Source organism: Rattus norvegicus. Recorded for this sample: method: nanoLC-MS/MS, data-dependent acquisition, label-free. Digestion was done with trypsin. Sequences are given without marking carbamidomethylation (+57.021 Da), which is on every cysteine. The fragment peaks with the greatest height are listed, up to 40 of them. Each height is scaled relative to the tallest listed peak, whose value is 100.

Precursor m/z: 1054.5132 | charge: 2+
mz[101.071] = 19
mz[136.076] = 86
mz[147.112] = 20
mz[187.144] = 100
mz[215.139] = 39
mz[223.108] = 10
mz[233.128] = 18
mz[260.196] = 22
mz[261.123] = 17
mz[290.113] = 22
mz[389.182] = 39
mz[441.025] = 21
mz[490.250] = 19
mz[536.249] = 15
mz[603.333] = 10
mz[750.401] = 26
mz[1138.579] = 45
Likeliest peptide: TIGSYAEFTPYQFLDDLK
Estimated confidence: 0.90
Chemical formula: C99H142N20O31
Precursor error: -1.5 ppm
Intensity explained: 90%
Bonds covered: 7 of 17
Measured neutral mass: 2107.012 Da
Cleavage: one end was not made by the enzyme
Order not fixed by the main ion series: T1-I2, G3-T9, P10-Q12
Fragment assignments:
187.14	a2
136.08	immonium Y
1138.58	y9
215.14	b2
389.18	int(PYQ)
750.40	y6
260.20	y2
147.11	y1
490.25	y4
101.07	immonium Q
233.13	int(PY-CO)
261.12	int(PY)
536.25	int(PYQF)
603.33	y5